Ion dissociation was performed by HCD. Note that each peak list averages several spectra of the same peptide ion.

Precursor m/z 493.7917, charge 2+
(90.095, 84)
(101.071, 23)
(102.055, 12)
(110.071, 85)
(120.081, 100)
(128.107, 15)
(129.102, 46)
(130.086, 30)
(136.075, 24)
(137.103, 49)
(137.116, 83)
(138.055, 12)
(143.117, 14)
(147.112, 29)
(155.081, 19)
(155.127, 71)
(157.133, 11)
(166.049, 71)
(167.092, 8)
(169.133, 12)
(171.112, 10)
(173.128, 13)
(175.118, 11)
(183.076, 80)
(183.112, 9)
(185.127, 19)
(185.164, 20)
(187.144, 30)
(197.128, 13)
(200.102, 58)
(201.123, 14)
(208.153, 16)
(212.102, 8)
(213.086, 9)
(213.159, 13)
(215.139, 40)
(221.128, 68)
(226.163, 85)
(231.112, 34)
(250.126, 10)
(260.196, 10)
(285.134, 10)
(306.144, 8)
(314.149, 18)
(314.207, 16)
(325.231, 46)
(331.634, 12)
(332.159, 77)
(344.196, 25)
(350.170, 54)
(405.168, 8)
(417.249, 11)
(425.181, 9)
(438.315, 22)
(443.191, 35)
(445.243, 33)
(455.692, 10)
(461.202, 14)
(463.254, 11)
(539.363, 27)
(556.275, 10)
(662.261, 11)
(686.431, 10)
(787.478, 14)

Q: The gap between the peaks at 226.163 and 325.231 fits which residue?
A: The interval measures 99.068 and matches valine (V), residue mass 99.068.

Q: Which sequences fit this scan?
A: AQTFTLVAK[+8.0142] 99%

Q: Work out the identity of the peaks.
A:
y_1 155.127
y_2 226.163
y_3 325.231
y_4 438.315
y_5 539.363
y_6 686.431
y_7 787.478
b_2 200.102
y_1-H2O 137.116
y_2-H2O 208.153
b_2-NH3 183.076
int TLV 314.207
int TFT-H2O 332.159
int TFT 350.170
int TFTL 463.254
immonium Q 101.071
immonium F 120.081